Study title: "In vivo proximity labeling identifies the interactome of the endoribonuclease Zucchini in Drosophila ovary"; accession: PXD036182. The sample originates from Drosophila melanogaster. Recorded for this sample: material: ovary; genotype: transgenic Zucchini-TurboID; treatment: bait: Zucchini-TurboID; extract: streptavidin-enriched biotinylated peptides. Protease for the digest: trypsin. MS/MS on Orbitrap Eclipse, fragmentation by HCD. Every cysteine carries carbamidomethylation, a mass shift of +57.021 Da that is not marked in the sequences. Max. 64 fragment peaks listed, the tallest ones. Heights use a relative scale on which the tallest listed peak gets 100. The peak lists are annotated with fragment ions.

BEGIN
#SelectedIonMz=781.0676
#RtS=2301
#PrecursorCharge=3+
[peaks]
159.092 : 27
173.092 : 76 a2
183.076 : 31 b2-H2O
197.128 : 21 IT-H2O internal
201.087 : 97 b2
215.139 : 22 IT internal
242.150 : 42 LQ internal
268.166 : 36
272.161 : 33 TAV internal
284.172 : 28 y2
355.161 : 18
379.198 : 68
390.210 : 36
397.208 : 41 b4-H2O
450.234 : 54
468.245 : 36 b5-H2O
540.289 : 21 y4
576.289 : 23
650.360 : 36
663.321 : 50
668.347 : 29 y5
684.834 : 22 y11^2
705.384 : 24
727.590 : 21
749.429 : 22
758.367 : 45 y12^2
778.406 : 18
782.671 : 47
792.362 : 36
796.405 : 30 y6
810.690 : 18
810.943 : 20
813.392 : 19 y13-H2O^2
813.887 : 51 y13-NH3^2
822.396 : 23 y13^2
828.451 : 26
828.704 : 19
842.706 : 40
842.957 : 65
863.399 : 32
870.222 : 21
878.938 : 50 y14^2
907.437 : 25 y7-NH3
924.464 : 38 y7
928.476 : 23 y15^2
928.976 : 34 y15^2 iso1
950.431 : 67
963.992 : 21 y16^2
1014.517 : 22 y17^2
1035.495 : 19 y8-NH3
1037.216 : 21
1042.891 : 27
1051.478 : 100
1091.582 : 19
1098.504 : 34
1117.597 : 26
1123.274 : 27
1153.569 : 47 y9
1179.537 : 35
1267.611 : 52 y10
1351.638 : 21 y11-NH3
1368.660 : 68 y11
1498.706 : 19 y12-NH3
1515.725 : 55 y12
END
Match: EAITAVLQFTNTQQQQQQHK, probability 99%
Modified residues: none; Elemental formula: C100H161N31O34; Monoisotopic mass: 2340.1822 Da; Error: -0.5 ppm; Cleavages seen: 15 of 19; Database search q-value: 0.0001; From protein: Protein cup (cup, Q9VMA3); Protein positions: 886-905; Measured neutral mass: 2340.181 Da